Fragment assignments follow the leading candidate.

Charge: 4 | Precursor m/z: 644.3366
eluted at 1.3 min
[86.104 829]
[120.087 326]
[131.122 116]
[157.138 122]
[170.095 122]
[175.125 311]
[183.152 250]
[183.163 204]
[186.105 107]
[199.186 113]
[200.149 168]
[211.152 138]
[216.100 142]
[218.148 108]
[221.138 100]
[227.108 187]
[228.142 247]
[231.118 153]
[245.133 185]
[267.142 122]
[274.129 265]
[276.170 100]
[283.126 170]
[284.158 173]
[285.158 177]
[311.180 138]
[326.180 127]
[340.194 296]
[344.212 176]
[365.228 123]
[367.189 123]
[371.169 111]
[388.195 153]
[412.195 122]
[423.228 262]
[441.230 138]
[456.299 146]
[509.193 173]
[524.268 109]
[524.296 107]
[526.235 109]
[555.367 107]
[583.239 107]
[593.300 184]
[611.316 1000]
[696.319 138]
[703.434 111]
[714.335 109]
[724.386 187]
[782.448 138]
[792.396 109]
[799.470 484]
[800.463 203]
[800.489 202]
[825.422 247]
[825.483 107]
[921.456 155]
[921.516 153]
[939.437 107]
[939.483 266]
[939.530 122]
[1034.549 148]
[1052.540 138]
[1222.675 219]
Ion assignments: y5 at 611.32 | y8 at 939.48 | y3 at 423.23 | y7 at 825.42 | y11 at 1222.68 | y6 at 724.39 | y5-H2O at 593.30 | y8-H2O at 921.46 | y9-H2O at 1034.55 | internal PIET at 441.23 | b6-H2O at 696.32 | b3 at 371.17 | b6 at 714.34 | y4 at 524.27 | y2 at 276.17
Best match: IC(cam)PIETPEGQNIGLINTLSTFTR
Confidence in the match: uncertain
Other contenders: IC(cam)PIETPEGQNIGLLNTLSTFTR (uncertain)
Observed mass: 2573.317 Da

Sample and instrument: Sample conditions: organism: Helicobacter pylori. The protease used was trypsin.